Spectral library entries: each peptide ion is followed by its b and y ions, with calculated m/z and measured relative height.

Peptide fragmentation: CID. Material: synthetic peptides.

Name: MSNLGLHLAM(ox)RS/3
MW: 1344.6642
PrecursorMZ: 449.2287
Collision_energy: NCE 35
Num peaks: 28
131.579 1 y2 2+
205.097 1 y3 2+
219.080 8 b2
262.151 1 y2
297.157 1 y5 2+
333.123 3 b3
365.687 8 y6 2+
377.189 2 b7 2+
409.186 3 y3
422.229 11 y7 2+
433.731 22 b8 2+
450.740 1 y8 2+
469.250 1 b9 2+
480.223 6 y4
503.228 1 b5
507.282 12 y9 2+
542.768 1 b10 2+
564.303 57 y10 2+
593.308 6 y5
607.819 100 y11 2+
616.312 1 b6
620.818 6 b11 2+
730.366 3 y6
753.371 1 b7
843.451 1 y7
866.455 1 b8
900.472 1 y8
1013.556 1 y9

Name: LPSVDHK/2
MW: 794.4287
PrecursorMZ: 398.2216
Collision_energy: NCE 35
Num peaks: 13
147.113 13 y1
211.144 14 b2
249.637 8 y4 2+
284.172 49 y2
293.153 17 y5 2+
298.176 28 b3
325.169 8 b6 2+
341.680 100 y6 2+
498.267 8 y4
512.271 39 b5
585.299 32 y5
649.330 12 b6
682.352 21 y6

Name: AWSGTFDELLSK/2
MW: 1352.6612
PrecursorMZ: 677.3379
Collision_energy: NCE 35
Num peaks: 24
234.145 6 y2
258.124 28 b2
345.156 6 b3
347.229 5 y3
402.177 2 b4
426.229 1 y7 2+
460.313 4 y4
476.753 1 y8 2+
503.225 5 b5
505.264 1 y9 2+
548.780 4 y10 2+
589.356 5 y5
641.819 8 y11 2+
650.293 4 b6
704.383 12 y6
765.320 2 b7
851.451 22 y7
894.363 2 b8
952.499 8 y8
1007.447 4 b9
1009.520 26 y9
1096.552 100 y10
1120.531 9 b10
1207.563 4 b11

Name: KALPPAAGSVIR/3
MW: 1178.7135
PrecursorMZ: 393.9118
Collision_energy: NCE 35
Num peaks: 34
157.115 10 b3 2+
175.119 8 y1
194.139 2 y3 2+
200.139 2 b2
205.642 3 b4 2+
237.655 7 y4 2+
254.168 66 b5 2+
266.166 24 y5 2+
288.203 34 y2
289.687 39 b6 2+
301.685 40 y6 2+
313.223 16 b3
325.205 100 b7 2+
337.203 4 y7 2+
353.716 49 b8 2+
385.730 14 y8 2+
387.271 55 y3
397.232 1 b9 2+
410.276 32 b4
434.256 20 y9 2+
446.766 33 b10 2+
474.303 48 y4
503.308 8 b11 2+
507.329 1 b5
531.325 68 y5
578.366 86 b6
602.362 54 y6
649.403 17 b7
673.399 6 y7
706.425 4 b8
770.452 1 y8
793.457 1 b9
867.505 1 y9
892.525 1 b10

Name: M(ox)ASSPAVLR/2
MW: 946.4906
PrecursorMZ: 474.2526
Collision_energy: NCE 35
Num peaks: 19
175.119 3 y1
219.080 57 b2
229.658 1 y4 2+
278.184 7 y5 2+
288.203 32 y2
306.112 14 b3
321.700 1 y6 2+
365.216 1 y7 2+
387.271 4 y3
393.144 12 b4
458.309 3 y4
490.197 1 b5
555.361 63 y5
561.234 1 b6
642.393 70 y6
660.302 8 b7
729.425 100 y7
773.386 3 b8
800.462 8 y8

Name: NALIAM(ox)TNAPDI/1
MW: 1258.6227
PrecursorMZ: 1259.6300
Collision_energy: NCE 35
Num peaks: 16
412.255 1 b4
415.219 1 y4
483.293 2 b5
529.262 1 y5
630.309 5 y6
630.328 5 b6
731.376 8 b7
777.345 5 y7
845.419 7 b8
848.382 9 y8
916.456 100 b9
961.466 3 y9
1013.508 1 b10
1074.550 5 y10
1128.535 10 b11
1145.587 2 y11

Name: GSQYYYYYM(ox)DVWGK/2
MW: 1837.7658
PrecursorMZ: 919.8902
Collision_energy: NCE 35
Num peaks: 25
273.119 2 b3
390.214 58 y3
436.183 15 b4
489.282 11 y4
599.246 34 b5
604.309 30 y5
702.302 1 y10 2+
751.344 27 y6
762.309 37 b6
783.834 5 y11 2+
847.863 10 y12 2+
891.379 5 y13 2+
914.408 5 y7
925.373 2 b7
1077.471 88 y8
1088.436 14 b8
1235.471 14 b9
1240.534 100 y9
1350.498 5 b10
1403.598 50 y10
1449.567 51 b11
1566.661 18 y11
1635.646 46 b12
1692.667 5 b13
1694.720 3 y12